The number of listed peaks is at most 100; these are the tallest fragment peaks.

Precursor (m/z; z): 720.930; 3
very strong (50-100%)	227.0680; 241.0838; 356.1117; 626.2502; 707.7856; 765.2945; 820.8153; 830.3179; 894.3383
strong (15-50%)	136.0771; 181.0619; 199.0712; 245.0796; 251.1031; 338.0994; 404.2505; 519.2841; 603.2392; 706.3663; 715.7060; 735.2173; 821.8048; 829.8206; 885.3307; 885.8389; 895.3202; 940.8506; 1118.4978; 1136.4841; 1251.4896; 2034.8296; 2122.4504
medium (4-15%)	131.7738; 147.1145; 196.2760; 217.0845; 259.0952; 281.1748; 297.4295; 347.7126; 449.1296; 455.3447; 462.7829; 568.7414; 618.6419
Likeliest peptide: EDEEEDYDDDEEEDKEK (almost certain)
Modified residues: none
Formula: C85H121N19O47
Protein's organism: Homo sapiens
Precursor neutral mass: 2159.768 Da
Order not shown by the fragments: E1-D2, D9-E13, K15-E16
Annotation:
136.0771  imm. Y
147.1145  y1
217.0845  a2
227.0680  b2-H2O
241.0838  EE-H2O internal
245.0796  b2
259.0952  EE internal
356.1117  b3-H2O
404.2505  y3
519.2841  y4
568.7414  y9^2+
626.2502  y10^2+
707.7856  y11^2+
765.2945  y12^2+
820.8153  y13-H2O^2+
829.8206  y13^2+
830.3179  y13^2+ iso1
885.3307  y14-H2O^2+
885.8389  y14-NH3^2+
894.3383  y14^2+
1136.4841  y9
1251.4896  y10

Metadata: The analysed material came from Homo sapiens. Fragmentation technique: HCD.